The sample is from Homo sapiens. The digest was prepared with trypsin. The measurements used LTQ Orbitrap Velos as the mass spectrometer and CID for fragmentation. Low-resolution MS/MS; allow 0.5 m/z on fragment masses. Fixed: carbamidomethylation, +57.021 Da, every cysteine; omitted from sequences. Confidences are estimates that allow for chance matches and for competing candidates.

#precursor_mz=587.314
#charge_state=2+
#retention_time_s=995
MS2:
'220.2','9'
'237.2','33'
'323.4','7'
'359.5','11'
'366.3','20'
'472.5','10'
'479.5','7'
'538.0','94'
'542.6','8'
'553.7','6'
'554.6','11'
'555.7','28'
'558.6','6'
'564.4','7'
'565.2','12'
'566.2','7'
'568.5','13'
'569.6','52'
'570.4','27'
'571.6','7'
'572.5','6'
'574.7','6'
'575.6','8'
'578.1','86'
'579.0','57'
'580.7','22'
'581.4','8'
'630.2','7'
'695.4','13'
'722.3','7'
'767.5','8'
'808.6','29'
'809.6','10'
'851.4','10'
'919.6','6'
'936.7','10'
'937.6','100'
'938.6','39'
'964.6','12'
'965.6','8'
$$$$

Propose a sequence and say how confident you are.
VHELNEEIGK[+6.0201]
Certainty: 0.99
Not ruled out: none

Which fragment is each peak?
937.6 -> y8; 538.0 -> y9 2+; 578.1 -> p-H2O 2+; 938.6 -> y8 isotope; 237.2 -> b2; 808.6 -> y7; 366.3 -> b3; 695.4 -> y6; 964.6 -> b8; 851.4 -> b7; 809.6 -> y7 isotope; 965.6 -> b8 isotope; 581.4 -> y5; 575.6 -> b5-H2O; 479.5 -> b4; 564.4 -> y5-NH3; 323.4 -> y3; 919.6 -> y8-H2O